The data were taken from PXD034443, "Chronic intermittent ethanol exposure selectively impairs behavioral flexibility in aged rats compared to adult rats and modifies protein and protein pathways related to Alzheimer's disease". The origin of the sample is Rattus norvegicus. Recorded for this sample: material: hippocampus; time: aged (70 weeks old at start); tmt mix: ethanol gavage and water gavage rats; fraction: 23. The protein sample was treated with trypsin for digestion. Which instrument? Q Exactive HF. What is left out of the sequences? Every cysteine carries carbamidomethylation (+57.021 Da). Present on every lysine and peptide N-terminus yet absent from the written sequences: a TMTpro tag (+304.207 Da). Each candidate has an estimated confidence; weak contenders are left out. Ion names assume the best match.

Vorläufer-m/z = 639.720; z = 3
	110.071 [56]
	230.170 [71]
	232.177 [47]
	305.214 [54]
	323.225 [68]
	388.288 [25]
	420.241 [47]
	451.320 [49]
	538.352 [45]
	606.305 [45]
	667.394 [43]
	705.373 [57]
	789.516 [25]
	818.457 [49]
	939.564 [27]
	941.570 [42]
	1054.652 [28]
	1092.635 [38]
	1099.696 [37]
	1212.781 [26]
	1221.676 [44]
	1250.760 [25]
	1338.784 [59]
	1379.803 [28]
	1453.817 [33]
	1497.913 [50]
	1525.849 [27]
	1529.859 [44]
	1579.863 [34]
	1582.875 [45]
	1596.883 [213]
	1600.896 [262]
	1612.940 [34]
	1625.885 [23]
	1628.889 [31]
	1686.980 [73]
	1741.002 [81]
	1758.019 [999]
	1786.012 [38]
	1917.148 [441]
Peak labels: 451.320 y1+ +K, 538.352 y2+ +S, 667.394 y3+ +E, 1099.696 y4+ +K, 1212.781 y5+ +I, 1497.913 y8+ +GEV, 420.241 b1+ +D, 606.305 b3+ +GE, 705.373 b4+ +V, 818.457 b5+ +I, 1250.760 b6+ +K, 1379.803 b7+ +E, 1917.148 precursor+, 305.214 intact tag
Possible identities:
- DGEVIKESK, 90%
Modifications: only the fixed ones; Elemental formula: C66[13C]21H148N14[15N]6O26; Bonds covered: 7 of 8; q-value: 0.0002; Protein match: Glial fibrillary acidic protein (Gfap, P47819); Location: 415-423